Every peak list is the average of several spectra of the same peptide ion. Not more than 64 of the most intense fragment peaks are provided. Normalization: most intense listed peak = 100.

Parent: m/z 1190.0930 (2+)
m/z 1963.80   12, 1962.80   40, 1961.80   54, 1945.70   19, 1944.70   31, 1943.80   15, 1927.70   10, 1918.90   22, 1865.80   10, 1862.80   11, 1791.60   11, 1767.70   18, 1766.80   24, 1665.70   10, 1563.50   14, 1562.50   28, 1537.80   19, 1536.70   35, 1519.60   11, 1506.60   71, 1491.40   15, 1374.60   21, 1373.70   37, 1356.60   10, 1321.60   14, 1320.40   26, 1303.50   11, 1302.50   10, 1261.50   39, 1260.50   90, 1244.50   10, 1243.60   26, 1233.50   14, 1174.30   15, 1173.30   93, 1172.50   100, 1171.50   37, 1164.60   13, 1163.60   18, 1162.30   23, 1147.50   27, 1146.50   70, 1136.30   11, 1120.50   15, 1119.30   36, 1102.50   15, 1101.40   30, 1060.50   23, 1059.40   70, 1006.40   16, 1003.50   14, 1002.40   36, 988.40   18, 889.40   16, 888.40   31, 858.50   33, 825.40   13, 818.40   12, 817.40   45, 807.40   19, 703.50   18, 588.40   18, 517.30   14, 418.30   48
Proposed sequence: LTEAVVTEYLNSGNANDAVSGVR (0.99)
Mods: none | Calculated mass: 2378.1714 Da | Bond coverage: 15 of 22 | Residues the ladder does not order: L1-V5, S20-R23
Peaks accounted for: y4 at 418.30, y5 at 517.30, y6 at 588.40, y7 at 703.50, y8 at 817.40, y9 at 888.40, y10 at 1002.40, y11 at 1059.40, y12 at 1146.50, y13 at 1260.50, y14 at 1373.70, y15 at 1536.70, y16 at 1665.70, y17 at 1766.80, y18 at 1865.80, b9 at 1006.40, b10 at 1119.30, b11 at 1233.50, b12 at 1320.40, b15 at 1562.50, b17 at 1791.60, b18 at 1862.80, b19 at 1961.80, y14-17 at 1356.60, y15-17 at 1519.60, b8-18 at 825.40, b9-18 at 988.40, b10-18 at 1101.40, b12-18 at 1302.50, b12-17 at 1303.50, b19-18 at 1943.80, y8 M+1 at 818.40, y9 M+1 at 889.40, y10 M+1 at 1003.50, y11 M+1 at 1060.50, b10-18 M+1 at 1102.50, b10 M+1 at 1120.50, y12 M+1 at 1147.50, y13 M+1 at 1261.50, b12 M+1 at 1321.60, y14 M+1 at 1374.60, y15 M+1 at 1537.80, b15 M+1 at 1563.50, y17 M+1 at 1767.70, b19 M+1 at 1962.80

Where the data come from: The origin of the sample is Rattus norvegicus. Fragment ions were generated by CID. The fragment scans are low resolution (about ±0.5 m/z).